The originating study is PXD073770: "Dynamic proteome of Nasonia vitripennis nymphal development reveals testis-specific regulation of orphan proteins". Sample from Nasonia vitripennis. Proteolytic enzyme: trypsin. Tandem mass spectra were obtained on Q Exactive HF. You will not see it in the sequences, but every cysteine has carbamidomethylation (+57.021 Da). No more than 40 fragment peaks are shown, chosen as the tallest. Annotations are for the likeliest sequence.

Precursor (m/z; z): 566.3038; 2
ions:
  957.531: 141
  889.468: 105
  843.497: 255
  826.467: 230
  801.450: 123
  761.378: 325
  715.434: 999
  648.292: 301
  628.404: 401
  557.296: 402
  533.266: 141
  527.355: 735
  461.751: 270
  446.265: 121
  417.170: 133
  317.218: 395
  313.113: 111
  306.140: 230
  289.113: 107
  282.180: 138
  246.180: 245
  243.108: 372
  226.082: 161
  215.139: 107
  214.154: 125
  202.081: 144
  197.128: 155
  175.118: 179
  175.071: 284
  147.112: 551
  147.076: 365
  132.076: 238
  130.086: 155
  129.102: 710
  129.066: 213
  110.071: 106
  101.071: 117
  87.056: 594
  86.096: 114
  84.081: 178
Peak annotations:
147.112  y1+ +K
246.180  y2+ +V
317.218  y3+ +A
527.355  y5+ +PI
628.404  y6+ +T
715.434  y7+ +S
843.497  y8+ +Q
957.531  y9+ +N
175.071  b2+ +SS
289.113  b3+ +N
417.170  b4+ +Q
129.102  y1-H2O+
130.086  y1-NH3+
826.467  y8-NH3+
147.076  a2+
557.296  precursor-H2O++
202.081  SN internal
243.108  NQ internal
282.180  PIA internal
84.081  imm K-NH3
86.096  imm L/I
87.056  imm N
101.071  imm Q
Candidate peptides:
1) SSNQSTPIAVK (confidence 99%)
Modified residues: none
Formula: C47H82N14O18
Monoisotopic mass: 1130.5932 Da
Mass error: -0.1 ppm
Share of listed intensity explained: 72%
Backbone bonds with an ion: 8 of 10
Source protein: 40S ribosomal protein S6 (100118087, A0A7M7G153)
Protein's organism: Nasonia vitripennis
Neutral mass: 1130.593 Da
Order not shown by the fragments: P7-I8